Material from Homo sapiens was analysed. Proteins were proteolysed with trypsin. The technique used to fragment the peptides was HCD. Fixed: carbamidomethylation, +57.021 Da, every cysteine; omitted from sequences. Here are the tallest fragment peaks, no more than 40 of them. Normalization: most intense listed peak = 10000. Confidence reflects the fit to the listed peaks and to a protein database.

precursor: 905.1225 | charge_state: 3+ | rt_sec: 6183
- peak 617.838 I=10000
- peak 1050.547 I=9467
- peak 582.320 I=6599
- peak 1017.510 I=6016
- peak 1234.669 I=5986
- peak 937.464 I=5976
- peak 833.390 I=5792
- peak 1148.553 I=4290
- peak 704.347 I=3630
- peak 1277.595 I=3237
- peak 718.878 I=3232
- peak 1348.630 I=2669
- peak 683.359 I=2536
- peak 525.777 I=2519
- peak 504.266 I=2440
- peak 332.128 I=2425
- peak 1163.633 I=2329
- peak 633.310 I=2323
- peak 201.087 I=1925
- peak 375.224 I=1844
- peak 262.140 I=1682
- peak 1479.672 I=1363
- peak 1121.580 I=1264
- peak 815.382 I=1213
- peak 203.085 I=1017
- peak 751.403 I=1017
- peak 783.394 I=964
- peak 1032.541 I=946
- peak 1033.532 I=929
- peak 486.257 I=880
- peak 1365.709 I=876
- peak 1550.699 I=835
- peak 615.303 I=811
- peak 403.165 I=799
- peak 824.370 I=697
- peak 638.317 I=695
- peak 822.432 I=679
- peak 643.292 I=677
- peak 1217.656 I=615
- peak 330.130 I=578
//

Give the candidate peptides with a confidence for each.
{"IPSNPLEADILAMAEMIAEAEELDK": "85%", "another sequence or form": "15%"}

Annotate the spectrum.
201.087 is internal EA, 203.085 is internal AM, 262.140 is y2, 330.130 is internal EAE, 332.128 is internal MAE, 375.224 is y3, 403.165 is internal AMAE, 486.257 is y4-H2O, 504.266 is y4, 615.303 is y5-H2O, 633.310 is y5, 638.317 is internal PSNPLE, 704.347 is y6, 751.403 is b7, 815.382 is y7-H2O, 822.432 is b8, 833.390 is y7, 937.464 is b9, 1017.510 is y9, 1032.541 is b10-H2O, 1050.547 is b10, 1148.553 is y10, 1163.633 is b11, 1234.669 is b12, 1277.595 is y11, 1348.630 is y12, 1365.709 is b13, 1479.672 is y13, 1550.699 is y14

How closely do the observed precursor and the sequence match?
Using the theoretical m/z of 905.1152, one obtains an error of +8.1 ppm.

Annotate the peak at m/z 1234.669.
The ion at m/z 1234.669 is b12, corresponding to the first 12 residues (IPSNPLEADILA), charge 1+.